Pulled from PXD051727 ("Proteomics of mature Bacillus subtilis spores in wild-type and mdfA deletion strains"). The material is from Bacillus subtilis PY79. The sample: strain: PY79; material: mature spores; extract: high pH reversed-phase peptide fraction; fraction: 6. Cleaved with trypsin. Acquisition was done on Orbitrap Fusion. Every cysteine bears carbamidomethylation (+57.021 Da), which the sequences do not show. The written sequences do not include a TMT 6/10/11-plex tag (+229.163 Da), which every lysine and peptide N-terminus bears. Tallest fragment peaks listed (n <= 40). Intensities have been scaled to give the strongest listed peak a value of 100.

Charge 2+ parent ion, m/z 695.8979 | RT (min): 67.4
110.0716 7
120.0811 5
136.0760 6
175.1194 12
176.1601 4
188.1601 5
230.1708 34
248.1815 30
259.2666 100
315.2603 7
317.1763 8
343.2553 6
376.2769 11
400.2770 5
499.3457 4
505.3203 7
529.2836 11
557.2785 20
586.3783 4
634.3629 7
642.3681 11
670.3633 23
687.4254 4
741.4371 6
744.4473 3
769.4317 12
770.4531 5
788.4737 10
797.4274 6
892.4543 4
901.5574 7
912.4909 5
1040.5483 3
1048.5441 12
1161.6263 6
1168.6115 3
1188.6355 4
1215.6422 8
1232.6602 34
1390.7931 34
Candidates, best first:
1) LGVSTTLWER (near certain)
Molecular formula: C60[13C]4H104N15[15N]O18 | Mass error: -0.5 ppm | Matched intensity: 29% | Bonds covered: 8 of 9 | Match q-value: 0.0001 | Taxon: Bacillus subtilis | Neutral mass: 1389.781 Da
Annotated peaks: y1+ at 175.1194, tag ion at 230.1708, a1+ at 315.2603, b1+ at 343.2553, b2+ at 400.2770, b3+ at 499.3457, b4+ at 586.3783, b5+ at 687.4254, b6+ at 788.4737, y7+ at 892.4543, b7+ at 901.5574, y9+ at 1048.5441, prec+ at 1390.7931